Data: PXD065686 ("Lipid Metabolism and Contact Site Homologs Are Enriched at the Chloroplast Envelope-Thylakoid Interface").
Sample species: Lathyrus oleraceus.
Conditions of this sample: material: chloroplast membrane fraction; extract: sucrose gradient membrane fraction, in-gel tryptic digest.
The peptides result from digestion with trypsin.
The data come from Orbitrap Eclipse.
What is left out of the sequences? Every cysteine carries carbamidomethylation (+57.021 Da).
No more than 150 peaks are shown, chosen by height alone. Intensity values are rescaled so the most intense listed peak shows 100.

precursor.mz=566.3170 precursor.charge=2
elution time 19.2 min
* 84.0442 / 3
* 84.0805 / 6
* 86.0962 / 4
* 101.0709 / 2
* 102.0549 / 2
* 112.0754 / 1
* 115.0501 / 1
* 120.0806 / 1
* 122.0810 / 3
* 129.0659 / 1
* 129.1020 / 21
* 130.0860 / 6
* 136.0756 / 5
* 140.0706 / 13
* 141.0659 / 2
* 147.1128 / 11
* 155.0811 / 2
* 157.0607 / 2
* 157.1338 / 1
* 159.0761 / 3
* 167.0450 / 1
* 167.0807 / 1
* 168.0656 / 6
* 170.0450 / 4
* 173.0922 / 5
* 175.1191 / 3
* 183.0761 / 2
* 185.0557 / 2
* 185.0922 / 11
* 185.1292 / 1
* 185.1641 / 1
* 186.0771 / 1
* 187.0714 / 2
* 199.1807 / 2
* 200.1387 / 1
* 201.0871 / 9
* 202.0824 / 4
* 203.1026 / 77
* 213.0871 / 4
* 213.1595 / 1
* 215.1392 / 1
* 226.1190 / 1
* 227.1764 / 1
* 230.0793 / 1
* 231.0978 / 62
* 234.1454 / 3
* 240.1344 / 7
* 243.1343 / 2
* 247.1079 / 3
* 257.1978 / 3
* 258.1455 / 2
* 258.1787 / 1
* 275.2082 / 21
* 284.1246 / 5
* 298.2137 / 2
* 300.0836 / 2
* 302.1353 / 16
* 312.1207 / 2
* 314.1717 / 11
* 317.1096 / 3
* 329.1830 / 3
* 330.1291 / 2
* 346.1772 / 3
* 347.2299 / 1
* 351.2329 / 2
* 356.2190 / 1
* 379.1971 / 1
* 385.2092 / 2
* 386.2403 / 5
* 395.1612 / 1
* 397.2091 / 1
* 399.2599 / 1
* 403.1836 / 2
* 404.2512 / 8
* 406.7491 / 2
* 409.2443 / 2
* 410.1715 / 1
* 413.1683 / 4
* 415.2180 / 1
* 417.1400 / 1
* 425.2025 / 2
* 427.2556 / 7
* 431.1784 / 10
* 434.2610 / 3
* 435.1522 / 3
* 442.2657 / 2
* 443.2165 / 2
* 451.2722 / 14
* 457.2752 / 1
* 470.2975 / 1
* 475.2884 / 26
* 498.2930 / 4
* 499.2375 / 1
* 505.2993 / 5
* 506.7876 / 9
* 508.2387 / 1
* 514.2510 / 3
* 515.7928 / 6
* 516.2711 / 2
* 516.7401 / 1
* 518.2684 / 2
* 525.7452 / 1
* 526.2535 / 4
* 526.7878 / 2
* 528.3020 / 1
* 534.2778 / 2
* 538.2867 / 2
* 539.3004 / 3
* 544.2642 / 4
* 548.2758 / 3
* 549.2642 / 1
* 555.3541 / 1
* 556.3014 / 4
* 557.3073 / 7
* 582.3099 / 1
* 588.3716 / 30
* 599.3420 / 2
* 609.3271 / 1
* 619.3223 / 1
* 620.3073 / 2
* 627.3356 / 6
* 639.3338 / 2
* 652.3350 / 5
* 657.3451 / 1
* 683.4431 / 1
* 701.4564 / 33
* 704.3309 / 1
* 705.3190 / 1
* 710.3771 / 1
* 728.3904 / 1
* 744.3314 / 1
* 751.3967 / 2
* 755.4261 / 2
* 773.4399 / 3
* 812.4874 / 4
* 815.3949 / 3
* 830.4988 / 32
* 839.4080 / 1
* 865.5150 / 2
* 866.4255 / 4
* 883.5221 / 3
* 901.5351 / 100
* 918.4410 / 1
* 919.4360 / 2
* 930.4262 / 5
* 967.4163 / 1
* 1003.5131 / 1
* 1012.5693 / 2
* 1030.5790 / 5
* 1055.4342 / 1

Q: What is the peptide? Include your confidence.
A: TEAELLAEKK, probability 99%

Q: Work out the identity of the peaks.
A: 84.04 is immonium E-H2O | 84.08 is immonium K-NH3 | 86.10 is immonium L/I | 102.05 is immonium E | 129.10 is y1-H2O | 130.09 is y1-NH3 | 147.11 is y1 | 157.13 is internal LA-CO | 173.09 is internal EA-CO | 183.08 is internal EA-H2O | 185.13 is internal LA | 199.18 is internal LL-CO | 201.09 is internal EA | 203.10 is a2 | 213.09 is b2-H2O | 215.14 is internal EL-CO | 227.18 is internal LL | 231.10 is b2 | 240.13 is internal EK-H2O | 243.13 is internal EL | 257.20 is y2-H2O | 258.15 is internal EK | 258.18 is y2-NH3 | 275.21 is y2 | 284.12 is b3-H2O | 298.21 is internal LLA | 302.14 is b3 | 312.12 is internal EAE-H2O | 314.17 is internal AEL | 329.18 is internal AEK | 330.13 is internal EAE | 351.23 is y6++ | 356.22 is internal ELL | 386.24 is y3-H2O | 403.18 is a4 | 404.25 is y3 | 406.75 is y7-H2O++ | 413.17 is b4-H2O | 427.26 is internal AELL | 431.18 is b4 | 442.27 is y8-H2O++ | 443.22 is internal EAEL | 451.27 is y8++ | 457.28 is y4-H2O | 475.29 is y4 | 506.79 is y9-H2O++ | 515.79 is y9++ | 516.27 is a5 | 526.25 is b5-H2O | 544.26 is b5 | 557.31 is precursor-H2O++ | 588.37 is y5 | 639.33 is b6-H2O | 657.35 is b6 | 683.44 is y6-H2O | 701.46 is y6 | 710.38 is b7-H2O | 728.39 is b7 | 812.49 is y7-H2O | 830.50 is y7 | 839.41 is b8-H2O | 883.52 is y8-H2O | 901.54 is y8 | 1012.57 is y9-H2O | 1030.58 is y9
Looks chimeric with: SNDYM(+15.99)ASLSK, 2+, precursor 566.25. Ions: 202.08 is b2 | 234.15 is y2 | 317.11 is b3 | 347.23 is y3 | 434.26 is y4 | 505.30 is y5 | 652.34 is y6 | 815.39 is y7 | 930.43 is y8